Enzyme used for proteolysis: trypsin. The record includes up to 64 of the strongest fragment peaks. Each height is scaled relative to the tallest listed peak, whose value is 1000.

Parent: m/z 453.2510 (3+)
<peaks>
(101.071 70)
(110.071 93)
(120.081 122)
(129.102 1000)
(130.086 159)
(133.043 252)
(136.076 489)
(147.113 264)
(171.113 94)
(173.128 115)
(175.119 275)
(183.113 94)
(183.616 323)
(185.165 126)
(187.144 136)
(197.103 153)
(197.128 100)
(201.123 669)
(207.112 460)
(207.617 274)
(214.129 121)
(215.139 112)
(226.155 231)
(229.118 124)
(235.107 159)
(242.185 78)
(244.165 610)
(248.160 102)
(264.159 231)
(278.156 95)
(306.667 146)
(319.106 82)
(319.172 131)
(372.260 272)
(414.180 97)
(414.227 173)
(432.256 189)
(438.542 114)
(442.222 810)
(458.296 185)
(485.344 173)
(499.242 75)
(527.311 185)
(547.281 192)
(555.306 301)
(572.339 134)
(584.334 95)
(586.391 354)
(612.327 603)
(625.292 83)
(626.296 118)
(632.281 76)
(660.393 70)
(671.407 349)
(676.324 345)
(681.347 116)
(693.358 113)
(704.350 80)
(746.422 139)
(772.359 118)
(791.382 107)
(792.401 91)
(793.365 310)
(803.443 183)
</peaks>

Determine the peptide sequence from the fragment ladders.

A neutral mass of 1356.731 Da follows from the precursor at m/z 453.2510 with charge 3+.

Take water plus a proton (19.018) as the start and read the y series from the C-terminus:
y1 147.113: +128.095 = K
y2 244.165: +97.052 = P
y3 372.260: +128.095 = K
y4 485.344: +113.084 = L/I
y5 586.391: +101.047 = T
y6 746.422: +160.031 = C(+57.02)
y7 803.443: +57.021 = G
Last y ion to MH+: 554.30 = a gap that this step does not resolve

b-ion ladder, read starting at the N-terminus, from a single proton (1.007):
b2 214.129: +213.122 = perhaps G + R, or N + V (order unknown)
b4 442.222: +228.093 = perhaps D + L/I, or E + V, or M + P, or N + N (order unknown)
b5 555.306: +113.084 = L/I
b6 612.327: +57.021 = G
b7 772.359: +160.032 = C(+57.02)

These steps get as far as (213.122 Da)(228.093 Da)LGC[+57.0215]TLKPK, leaving the gaps open. Leu and Ile weigh the same, so both are written L.

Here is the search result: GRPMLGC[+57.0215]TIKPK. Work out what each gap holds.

GR accounts for the 213.122 gap (calc. 213.123).
PM accounts for the 228.093 gap (calc. 228.093).
Peptide mass: 1356.737 Da (calculated).

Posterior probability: 0.99
Explained peaks: 129.10 (y1-H2O); 130.09 (y1-NH3); 133.04 (imm. C(cam)); 147.11 (y1); 197.10 (b2-NH3); 214.13 (b2); 226.16 (y2-H2O); 244.17 (y2); 278.16 (b5^2); 306.67 (b6^2); 319.11 (internal GC[+57.0215]T); 372.26 (y3); 414.23 (a4); 442.22 (b4); 485.34 (y4); 527.31 (a5); 555.31 (b5); 584.33 (a6); 586.39 (y5); 612.33 (b6); 746.42 (y6); 772.36 (b7); 803.44 (y7)